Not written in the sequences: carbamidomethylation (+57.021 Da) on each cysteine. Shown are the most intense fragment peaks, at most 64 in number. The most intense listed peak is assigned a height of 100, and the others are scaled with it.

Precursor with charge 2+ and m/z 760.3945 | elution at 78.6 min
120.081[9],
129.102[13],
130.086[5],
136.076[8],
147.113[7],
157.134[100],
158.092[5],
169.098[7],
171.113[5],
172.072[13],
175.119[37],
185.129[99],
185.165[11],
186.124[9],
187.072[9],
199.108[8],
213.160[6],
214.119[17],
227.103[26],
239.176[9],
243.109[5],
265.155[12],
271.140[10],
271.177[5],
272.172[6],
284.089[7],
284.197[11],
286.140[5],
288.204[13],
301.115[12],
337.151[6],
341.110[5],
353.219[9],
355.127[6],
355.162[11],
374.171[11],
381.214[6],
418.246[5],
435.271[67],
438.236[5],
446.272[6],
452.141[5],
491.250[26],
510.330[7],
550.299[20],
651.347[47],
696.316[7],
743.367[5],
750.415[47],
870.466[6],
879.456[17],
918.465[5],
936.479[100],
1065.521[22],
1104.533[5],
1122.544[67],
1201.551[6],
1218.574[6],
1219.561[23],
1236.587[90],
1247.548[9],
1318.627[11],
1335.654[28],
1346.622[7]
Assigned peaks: y1 175.119 | y2 288.204 | y3 435.271 | y4 550.299 | y5 651.347 | y6 750.415 | y7 879.456 | y8 936.479 | y9 1065.521 | y10 1122.544 | y11 1236.587 | y12 1335.654 | b2 185.129 | b3 284.197 | y1-NH3 158.092 | y2-NH3 271.177 | y3-NH3 418.246 | y8-H2O 918.465 | y10-H2O 1104.533 | y11-H2O 1218.574 | y11-NH3 1219.561 | y12-NH3 1318.627 | b4-NH3 381.214 | b5-NH3 438.236 | a2 157.134 | int(NG) 172.072 | int(LV-CO) 185.165 | int(VN-CO) 186.124 | int(GE) 187.072 | int(LV) 213.160 | int(VN) 214.119 | int(VNG) 271.140 | int(GEV) 286.140 | int(NGE) 301.115 | imm(F) 120.081
Plausible peptides:
1) ALVNGEGEVTDFLR - secure
Error: +4.4 ppm; Matched intensity: 79%; Backbone bonds with an ion: 12 of 13; Protein match: Transcription elongation factor SPT6 (SUPT6H, Q7KZ85); Protein positions: 797-810; Observed mass: 1518.774 Da

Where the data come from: The sample material stems from Homo sapiens. Sample details: clinical group: histologically normal; time: fetal; material: liver; extract: basic reversed-phase peptide fractionation; method: basic reversed-phase fractionation, LTQ Orbitrap Elite; fraction: 07. The fragmentation method was HCD.